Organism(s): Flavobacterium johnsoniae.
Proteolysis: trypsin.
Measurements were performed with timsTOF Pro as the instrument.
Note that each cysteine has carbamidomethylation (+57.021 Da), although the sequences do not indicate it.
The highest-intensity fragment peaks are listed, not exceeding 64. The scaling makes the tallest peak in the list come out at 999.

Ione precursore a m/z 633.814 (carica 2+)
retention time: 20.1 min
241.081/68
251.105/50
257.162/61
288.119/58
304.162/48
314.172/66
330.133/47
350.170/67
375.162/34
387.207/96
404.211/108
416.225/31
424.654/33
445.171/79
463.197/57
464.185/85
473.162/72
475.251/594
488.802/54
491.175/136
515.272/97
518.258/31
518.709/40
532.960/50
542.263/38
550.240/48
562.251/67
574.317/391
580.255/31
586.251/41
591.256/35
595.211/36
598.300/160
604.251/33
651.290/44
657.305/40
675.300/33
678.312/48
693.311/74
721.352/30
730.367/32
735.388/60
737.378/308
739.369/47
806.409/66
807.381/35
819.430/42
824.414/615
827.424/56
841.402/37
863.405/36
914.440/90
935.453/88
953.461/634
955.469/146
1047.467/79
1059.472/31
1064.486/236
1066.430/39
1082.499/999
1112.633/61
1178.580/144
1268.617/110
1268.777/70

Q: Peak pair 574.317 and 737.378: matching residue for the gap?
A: Taking the difference yields 163.061, in agreement with tyrosine (Y), residue mass 163.063.

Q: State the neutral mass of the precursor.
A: 1265.613 Da = 2 × (m/z − 1.00728).

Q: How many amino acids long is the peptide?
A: Residues: 11.

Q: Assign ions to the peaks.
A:
m/z 1082.499: y9
m/z 953.461: y8
m/z 824.414: y7
m/z 475.251: y4
m/z 574.317: y5
m/z 737.378: y6
m/z 1064.486: y9-H2O
m/z 598.300: y10++
m/z 1178.580: y10-NH3
m/z 404.211: y3
m/z 935.453: y8-H2O
m/z 693.311: b6
m/z 350.170: internal-SYV
m/z 314.172: b3
m/z 806.409: y7-H2O
m/z 257.162: y2-H2O
m/z 863.405: b8
m/z 807.381: y7-NH3
m/z 675.300: b6-H2O

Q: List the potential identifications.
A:
#1 ALEESYVAEQK (99%)

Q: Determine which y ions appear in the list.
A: y3, y4, y5, y6, y7, y8, y9 and y10.

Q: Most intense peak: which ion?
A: That's y9 at m/z 1082.499, in other words the last 9 residues (EESYVAEQK), charge 1+.

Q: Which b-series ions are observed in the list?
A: b3, b6 and b8.